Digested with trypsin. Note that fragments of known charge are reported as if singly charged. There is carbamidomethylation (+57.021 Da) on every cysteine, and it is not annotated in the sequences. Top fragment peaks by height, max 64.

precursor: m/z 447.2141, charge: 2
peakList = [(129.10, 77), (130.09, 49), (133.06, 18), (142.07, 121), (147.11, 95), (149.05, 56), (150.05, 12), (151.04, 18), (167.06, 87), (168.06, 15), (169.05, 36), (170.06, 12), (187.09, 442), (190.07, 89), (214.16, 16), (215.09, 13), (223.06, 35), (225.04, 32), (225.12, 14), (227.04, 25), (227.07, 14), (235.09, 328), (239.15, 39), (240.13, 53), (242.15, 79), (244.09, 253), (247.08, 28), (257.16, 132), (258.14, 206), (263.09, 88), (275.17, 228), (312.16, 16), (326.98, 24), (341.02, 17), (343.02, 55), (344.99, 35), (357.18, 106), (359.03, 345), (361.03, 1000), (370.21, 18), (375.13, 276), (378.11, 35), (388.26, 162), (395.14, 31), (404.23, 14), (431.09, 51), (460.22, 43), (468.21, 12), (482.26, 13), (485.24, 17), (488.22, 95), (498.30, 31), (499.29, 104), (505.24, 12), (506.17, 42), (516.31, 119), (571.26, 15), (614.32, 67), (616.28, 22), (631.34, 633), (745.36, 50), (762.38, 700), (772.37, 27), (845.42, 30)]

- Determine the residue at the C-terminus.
  Residue: lysine (K).

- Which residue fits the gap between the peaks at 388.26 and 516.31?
  Gap 128.05: glutamine (Q), residue mass 128.06.

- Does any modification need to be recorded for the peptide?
  Negative.

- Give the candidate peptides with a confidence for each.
  MMDQIQK
Certainty: 99%

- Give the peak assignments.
  y_1-H2O at 129.10, y_1-NH3 at 130.09, y_1 at 147.11, int. QI-CO at 214.16, a_2 at 235.09, int. QI at 242.15, int. DQ at 244.09, int. MD at 247.08, y_2-H2O at 257.16, y_2-NH3 at 258.14, b_2 at 263.09, y_2 at 275.17, int. DQI at 357.18, int. QIQ at 370.21, int. MDQ at 375.13, b_3 at 378.11, y_3 at 388.26, int. DQIQ at 485.24, int. MDQI at 488.22, y_4-H2O at 498.30, y_4-NH3 at 499.29, b_4 at 506.17, y_4 at 516.31, y_5-NH3 at 614.32, y_5 at 631.34, y_6-NH3 at 745.36, y_6 at 762.38

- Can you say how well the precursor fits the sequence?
  The calculated value is m/z 447.2146, and the resulting error is -1.1 ppm.

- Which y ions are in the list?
  y1, y2, y3, y4, y5 and y6.